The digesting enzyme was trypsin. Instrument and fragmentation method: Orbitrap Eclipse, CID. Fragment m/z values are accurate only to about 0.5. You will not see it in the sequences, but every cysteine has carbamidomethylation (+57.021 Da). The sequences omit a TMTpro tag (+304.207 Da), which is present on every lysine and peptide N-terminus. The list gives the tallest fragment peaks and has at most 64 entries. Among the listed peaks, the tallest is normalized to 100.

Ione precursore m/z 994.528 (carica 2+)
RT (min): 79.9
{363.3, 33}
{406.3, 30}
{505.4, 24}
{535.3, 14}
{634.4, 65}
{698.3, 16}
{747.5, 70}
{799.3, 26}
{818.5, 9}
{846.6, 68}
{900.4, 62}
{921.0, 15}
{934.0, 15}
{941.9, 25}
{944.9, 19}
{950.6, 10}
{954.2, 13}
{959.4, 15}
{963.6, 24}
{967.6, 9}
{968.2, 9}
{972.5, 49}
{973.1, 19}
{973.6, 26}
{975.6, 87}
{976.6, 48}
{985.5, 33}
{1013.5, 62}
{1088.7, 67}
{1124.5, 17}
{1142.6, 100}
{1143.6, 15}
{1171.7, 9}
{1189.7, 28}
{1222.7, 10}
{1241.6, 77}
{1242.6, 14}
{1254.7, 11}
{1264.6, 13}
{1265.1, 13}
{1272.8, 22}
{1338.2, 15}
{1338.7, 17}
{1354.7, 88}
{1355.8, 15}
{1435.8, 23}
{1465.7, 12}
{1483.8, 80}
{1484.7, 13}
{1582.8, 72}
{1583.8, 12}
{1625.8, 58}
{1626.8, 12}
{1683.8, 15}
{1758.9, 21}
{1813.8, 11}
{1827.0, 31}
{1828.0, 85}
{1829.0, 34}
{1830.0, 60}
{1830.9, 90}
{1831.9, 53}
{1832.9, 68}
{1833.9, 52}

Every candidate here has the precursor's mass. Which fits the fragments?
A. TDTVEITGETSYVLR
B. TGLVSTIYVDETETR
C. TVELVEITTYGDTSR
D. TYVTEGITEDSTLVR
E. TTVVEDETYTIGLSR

C = TVELVEITTYGDTSR. For the b and y ions, the match counts are 5 for A, 5 for B, 21 for C, 3 for D and 3 for E.

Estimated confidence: 0.99
Interpreted peaks: {"363.3": "y3+", "406.3": "b1+", "505.4": "b2+", "535.3": "y5+", "634.4": "b3+", "698.3": "y6+", "747.5": "b4+", "799.3": "y7+", "818.5": "a5+", "846.6": "b5+", "900.4": "y8+", "975.6": "b6+", "976.6": "b6+ 13C", "985.5": "p-H2O++", "1013.5": "y9+", "1088.7": "b7+", "1124.5": "y10-H2O+", "1142.6": "y10+", "1143.6": "y10+ 13C", "1171.7": "b8-H2O+", "1189.7": "b8+", "1241.6": "y11+", "1242.6": "y11+ 13C", "1272.8": "b9-H2O+", "1354.7": "y12+", "1355.8": "y12+ 13C", "1435.8": "b10-H2O+", "1465.7": "y13-H2O+", "1483.8": "y13+", "1484.7": "y13+ 13C", "1582.8": "y14+", "1583.8": "y14+ 13C", "1625.8": "b12+", "1626.8": "b12+ 13C", "1813.8": "b14+"}